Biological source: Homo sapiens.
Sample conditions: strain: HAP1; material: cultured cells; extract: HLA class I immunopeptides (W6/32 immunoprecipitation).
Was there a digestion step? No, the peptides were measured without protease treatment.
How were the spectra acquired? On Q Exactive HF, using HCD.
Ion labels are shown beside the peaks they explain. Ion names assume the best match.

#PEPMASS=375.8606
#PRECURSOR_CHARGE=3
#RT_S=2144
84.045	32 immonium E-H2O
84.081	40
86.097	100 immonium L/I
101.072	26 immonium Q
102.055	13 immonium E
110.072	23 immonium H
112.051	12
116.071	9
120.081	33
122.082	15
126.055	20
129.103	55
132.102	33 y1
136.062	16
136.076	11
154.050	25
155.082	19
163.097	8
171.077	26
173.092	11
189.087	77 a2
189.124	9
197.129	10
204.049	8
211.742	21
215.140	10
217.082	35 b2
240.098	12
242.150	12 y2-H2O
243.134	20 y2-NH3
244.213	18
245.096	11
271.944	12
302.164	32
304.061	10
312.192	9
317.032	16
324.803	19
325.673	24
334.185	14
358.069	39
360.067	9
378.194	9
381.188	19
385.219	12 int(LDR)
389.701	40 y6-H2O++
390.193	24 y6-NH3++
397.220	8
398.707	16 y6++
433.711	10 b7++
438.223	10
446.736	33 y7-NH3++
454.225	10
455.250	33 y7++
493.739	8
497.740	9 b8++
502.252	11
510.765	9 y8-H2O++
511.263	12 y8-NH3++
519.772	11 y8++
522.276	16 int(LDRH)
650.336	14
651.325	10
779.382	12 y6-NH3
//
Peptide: SELDRHQQL
Confidence: near certain, 99%
Mods: none | Calculated mass: 1124.5574 Da | Precursor mass error: +2.2 ppm | Share of listed intensity explained: 47% | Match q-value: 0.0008 | Order not shown by the fragments: D4-Q7